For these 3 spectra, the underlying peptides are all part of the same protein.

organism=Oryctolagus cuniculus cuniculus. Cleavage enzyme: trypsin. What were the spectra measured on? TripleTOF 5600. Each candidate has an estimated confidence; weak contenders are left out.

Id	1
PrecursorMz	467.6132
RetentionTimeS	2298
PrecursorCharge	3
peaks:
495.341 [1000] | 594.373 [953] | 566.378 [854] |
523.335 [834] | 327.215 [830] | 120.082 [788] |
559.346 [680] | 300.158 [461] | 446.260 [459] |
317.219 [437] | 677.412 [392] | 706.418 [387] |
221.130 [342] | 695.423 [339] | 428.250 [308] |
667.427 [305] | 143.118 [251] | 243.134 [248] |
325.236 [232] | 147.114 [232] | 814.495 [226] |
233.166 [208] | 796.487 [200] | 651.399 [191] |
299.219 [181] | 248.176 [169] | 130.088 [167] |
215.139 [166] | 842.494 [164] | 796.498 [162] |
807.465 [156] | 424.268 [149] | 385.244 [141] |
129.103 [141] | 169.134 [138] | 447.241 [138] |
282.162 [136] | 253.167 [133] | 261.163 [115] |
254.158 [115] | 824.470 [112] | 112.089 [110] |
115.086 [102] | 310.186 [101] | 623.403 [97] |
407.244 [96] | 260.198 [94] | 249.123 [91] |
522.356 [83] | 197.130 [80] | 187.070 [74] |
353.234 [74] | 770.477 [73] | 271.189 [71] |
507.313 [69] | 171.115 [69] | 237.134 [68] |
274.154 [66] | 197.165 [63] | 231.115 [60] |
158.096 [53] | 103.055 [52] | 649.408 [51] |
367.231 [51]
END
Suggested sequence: GLRPVATFLEGIK (almost certain)
Fragment matches:
y1	147.114
y2	260.198
y3	317.219
y4	446.260
y5	559.346
y6	706.418
y7	807.465
b2	171.115
b3	327.215
b4	424.268
b5	523.335
b6	594.373
b7	695.423
b8	842.494
y1-H2O	129.103
y1-NH3	130.088
y4-H2O	428.250
b3-NH3	310.186
b4-NH3	407.244
b5-H2O²⁺	253.167
b7-H2O	677.412
b8-H2O	824.470
a2	143.118
a3	299.219
a5	495.341
a6	566.378
a7	667.427
a8	814.495
internal-PV-CO	169.134
internal-PV	197.130
internal-LE-CO	215.139
internal-TF-CO	221.130
internal-TF-H2O	231.115
internal-FL-CO	233.166
internal-LE	243.134
internal-TF	249.123
internal-FL	261.163
internal-LEG	300.158
internal-RPV	353.234
Imm-R-NH3	112.089
Imm-F	120.082

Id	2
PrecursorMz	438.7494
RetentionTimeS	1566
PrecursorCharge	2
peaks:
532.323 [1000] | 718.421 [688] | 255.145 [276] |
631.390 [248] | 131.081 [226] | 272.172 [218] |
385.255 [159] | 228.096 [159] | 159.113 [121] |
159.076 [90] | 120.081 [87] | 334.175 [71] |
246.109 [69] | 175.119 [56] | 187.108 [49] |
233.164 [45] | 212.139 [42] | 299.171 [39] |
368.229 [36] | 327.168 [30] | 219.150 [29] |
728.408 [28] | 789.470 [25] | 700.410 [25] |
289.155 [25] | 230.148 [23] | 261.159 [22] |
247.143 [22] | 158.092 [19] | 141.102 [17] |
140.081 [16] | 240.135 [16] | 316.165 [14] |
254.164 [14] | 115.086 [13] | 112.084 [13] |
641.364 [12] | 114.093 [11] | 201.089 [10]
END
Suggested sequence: SASVFLPR (almost certain)
Fragment matches:
y1	175.119
y2	272.172
y3	385.255
y4	532.323
y5	631.390
y6	718.421
y7	789.470
b2	159.076
b3	246.109
y1-NH3	158.092
y2-NH3	255.145
y3-NH3	368.229
y6-H2O	700.410
b3-H2O	228.096
b4-H2O	327.168
a2	131.081
internal-SV-CO	159.113
internal-SV	187.108
internal-VF-CO	219.150
internal-FL-CO	233.164
internal-VF	247.143
internal-FL	261.159
internal-SVF-H2O	316.165
internal-SVF	334.175
Imm-F	120.081

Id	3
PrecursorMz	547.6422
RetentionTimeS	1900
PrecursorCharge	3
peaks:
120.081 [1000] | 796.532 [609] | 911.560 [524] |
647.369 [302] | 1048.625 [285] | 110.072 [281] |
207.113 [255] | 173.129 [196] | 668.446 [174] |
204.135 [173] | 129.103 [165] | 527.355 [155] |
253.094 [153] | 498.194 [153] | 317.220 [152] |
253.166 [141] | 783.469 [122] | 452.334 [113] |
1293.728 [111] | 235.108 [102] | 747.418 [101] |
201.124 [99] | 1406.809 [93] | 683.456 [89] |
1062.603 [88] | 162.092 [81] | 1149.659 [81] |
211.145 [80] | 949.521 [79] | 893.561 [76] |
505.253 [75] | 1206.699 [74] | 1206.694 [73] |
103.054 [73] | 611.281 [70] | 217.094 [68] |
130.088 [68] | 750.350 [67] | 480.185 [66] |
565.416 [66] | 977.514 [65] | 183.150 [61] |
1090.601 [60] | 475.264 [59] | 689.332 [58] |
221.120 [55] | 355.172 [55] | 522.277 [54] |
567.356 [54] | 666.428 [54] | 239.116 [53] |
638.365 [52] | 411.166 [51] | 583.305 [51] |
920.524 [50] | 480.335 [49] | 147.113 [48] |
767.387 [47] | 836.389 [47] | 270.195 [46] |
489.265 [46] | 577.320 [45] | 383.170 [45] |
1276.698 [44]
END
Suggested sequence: FSISGTHDLRPILGK (almost certain)
Fragment matches:
y1	147.113
y2	204.135
y3	317.220
y5	527.355
y6	683.456
y7	796.532
y8	911.560
y9	1048.625
y10	1149.659
y11	1206.694
y12	1293.728
y12²⁺	647.369
y13	1406.809
y14²⁺	747.418
b2	235.108
y1-H2O	129.103
y1-NH3	130.088
y6-NH3	666.428
y8-H2O	893.561
y12-NH3	1276.698
y12-H2O²⁺	638.365
b2-H2O	217.094
a2	207.113
internal-SI-CO	173.129
internal-PI-CO	183.150
internal-SI	201.124
internal-PI	211.145
internal-HD	253.094
internal-LR	270.195
internal-SGTH	383.170
internal-HDLR	522.277
Imm-H	110.072
Imm-F	120.081

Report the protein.
Serpin domain-containing protein (U3KMJ3).

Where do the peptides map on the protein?
GLRPVATFLEGIK (145-157), SASVFLPR (305-312), FSISGTHDLRPILGK (313-327).

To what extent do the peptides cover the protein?
Of 357 residues, they cover 36 (10%).